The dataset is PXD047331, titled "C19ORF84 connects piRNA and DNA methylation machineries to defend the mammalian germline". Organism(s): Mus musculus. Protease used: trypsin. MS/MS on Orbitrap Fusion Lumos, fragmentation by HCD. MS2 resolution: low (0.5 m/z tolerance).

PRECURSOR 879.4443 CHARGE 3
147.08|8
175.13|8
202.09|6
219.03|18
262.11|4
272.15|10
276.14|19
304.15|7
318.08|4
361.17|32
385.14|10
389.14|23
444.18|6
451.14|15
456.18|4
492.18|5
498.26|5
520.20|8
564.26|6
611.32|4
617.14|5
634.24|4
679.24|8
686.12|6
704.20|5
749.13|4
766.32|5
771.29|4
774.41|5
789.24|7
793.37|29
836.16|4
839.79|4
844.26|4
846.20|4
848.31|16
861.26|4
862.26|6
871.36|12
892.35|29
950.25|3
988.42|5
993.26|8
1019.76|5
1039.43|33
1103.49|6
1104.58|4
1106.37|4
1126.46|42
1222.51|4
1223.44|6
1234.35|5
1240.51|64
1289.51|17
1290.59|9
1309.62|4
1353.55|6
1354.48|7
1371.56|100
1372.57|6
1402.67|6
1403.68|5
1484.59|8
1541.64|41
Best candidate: KEEDSTVGM[Oxidation]LQIGEDVDYLLIPR
Conf.: confident
PTMs: oxidation on M9
Theoretical neutral mass: 2635.3051 Da
Precursor mass error: +2.3 ppm
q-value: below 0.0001
Protein: Coiled-coil domain containing 8 (Ccdc8, A0A991EPJ6)
Protein positions: 63-85
Taxon: Mus musculus
Peak assignments: y1 = 175.13, y2 = 272.15, y3 = 385.14, y4 = 498.26, y5 = 611.32, y6 = 774.41, y8 = 988.42, y9 = 1103.49, y11 = 1289.51, y12 = 1402.67, b7 = 789.24, b8 = 846.20, b9 = 993.26, b10 = 1106.37, b11 = 1234.35, b20(2+) = 1126.46, y7-H2O = 871.36, b7-H2O = 771.29, b22-H2O(2+) = 1222.51, y9 13C = 1104.58, y11 13C = 1290.59, y12 13C = 1403.68